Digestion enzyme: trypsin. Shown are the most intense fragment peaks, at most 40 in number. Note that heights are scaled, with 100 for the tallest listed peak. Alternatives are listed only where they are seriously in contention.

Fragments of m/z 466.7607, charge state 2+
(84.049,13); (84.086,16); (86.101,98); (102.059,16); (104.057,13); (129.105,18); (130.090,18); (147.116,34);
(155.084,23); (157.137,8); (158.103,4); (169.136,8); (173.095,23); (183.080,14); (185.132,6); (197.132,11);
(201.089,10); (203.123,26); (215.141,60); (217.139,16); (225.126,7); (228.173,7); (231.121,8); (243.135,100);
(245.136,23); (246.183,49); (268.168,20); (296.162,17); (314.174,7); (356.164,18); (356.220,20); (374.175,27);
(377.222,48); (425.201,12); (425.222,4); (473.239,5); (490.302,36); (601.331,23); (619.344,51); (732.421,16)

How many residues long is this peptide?
The peptide has 8 residues.

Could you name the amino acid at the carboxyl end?
K = lysine.

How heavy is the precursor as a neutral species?
Taking the proton mass 1.00728 off the m/z and then multiplying by 2 gives 931.507 Da.

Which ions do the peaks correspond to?
y1 +K: 147.116
y2 +V: 246.183
y3 +M: 377.222
y4 +I: 490.302
y5 +E: 619.344
y6 +I: 732.421
b2 +EA: 201.089
b3 +I: 314.174
y1-H2O: 129.105
y1-NH3: 130.090
y2-H2O: 228.173
y5-H2O: 601.331
b2-H2O: 183.080
b3-H2O: 296.162
b4-H2O: 425.201
a2: 173.095
internal EIM-H2O: 356.164
internal IEI: 356.220
internal EIM: 374.175
internal EIMV: 473.239

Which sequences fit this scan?
EAIEIMVK
Estimated probability: 0.99

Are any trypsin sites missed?
It has none.

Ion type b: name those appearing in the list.
b2 and b3.